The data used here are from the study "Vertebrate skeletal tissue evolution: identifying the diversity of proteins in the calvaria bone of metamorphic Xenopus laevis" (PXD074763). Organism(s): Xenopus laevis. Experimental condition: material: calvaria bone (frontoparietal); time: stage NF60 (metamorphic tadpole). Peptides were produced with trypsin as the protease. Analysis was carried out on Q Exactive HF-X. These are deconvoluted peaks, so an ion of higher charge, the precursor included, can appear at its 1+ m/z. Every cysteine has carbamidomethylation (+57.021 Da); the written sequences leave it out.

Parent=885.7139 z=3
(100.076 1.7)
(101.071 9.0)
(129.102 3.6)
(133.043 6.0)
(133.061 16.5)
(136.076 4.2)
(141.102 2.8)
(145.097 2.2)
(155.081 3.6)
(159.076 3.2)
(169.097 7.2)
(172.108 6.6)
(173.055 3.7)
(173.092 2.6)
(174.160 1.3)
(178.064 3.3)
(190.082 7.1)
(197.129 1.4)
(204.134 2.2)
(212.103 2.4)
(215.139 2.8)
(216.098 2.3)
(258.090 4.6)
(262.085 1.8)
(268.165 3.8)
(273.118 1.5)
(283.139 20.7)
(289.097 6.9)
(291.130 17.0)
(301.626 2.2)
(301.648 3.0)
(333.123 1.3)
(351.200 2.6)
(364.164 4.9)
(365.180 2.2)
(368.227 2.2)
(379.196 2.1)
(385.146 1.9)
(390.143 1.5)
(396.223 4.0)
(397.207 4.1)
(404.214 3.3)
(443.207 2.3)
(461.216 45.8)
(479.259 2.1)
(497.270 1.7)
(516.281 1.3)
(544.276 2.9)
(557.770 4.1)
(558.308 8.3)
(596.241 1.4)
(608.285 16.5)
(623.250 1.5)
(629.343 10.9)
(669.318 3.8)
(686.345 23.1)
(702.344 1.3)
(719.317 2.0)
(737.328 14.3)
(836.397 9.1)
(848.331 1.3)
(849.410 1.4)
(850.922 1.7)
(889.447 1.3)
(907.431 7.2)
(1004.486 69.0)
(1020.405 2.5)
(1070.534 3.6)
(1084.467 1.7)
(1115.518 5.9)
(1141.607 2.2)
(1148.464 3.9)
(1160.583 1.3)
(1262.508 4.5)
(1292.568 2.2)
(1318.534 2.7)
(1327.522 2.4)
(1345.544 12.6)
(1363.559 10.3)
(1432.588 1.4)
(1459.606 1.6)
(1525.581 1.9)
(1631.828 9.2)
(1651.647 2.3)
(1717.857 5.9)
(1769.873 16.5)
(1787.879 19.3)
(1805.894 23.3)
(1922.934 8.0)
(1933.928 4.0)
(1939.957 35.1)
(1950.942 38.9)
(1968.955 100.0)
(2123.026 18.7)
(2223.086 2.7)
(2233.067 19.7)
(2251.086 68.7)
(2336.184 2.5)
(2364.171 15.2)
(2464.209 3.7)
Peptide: ATGYM[+15.9949]LHDDQNTCQPAVEFPCGK (probable, 90%); alternatively ATGYMLH[+15.9949]DDQNTCQPAVEFPCGK (outside chance, 10%)
Elemental formula: C111H167N31O39S3
Share of listed intensity explained: 31%
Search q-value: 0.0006
Neutral mass: 2654.120 Da
Cleavage: one end was not made by the enzyme
Assignments (top candidate): 204.134: y(2), 364.164: y(3), 461.216: y(4), 608.285: y(5), 737.328: y(6), 836.397: y(7), 907.431: y(8), 1004.486: y(9), 1292.568: y(11), 173.092: b(2), 1020.405: b(9), 1148.464: b(10), 1262.508: b(11), 1363.559: b(12), 1651.647: b(14), 129.102: y(1)-H2O, 443.207: y(4)-H2O, 719.317: y(6)-H2O, 1115.518: y(10)-NH3, 557.770: y(10)-H2O^2, 155.081: b(2)-H2O, 212.103: b(3)-H2O, 1084.467: b(10)-CH4SO, 623.250: b(11)-NH3^2, 1345.544: b(12)-H2O, 145.097: a(2), 268.165: internal PAV, 390.143: internal TCQ, 396.223: internal QPAV, 397.207: internal PAVE, 544.276: internal PAVEF, 101.071: Imm-Q, 133.043: Imm-C(cam), 136.076: Imm-Y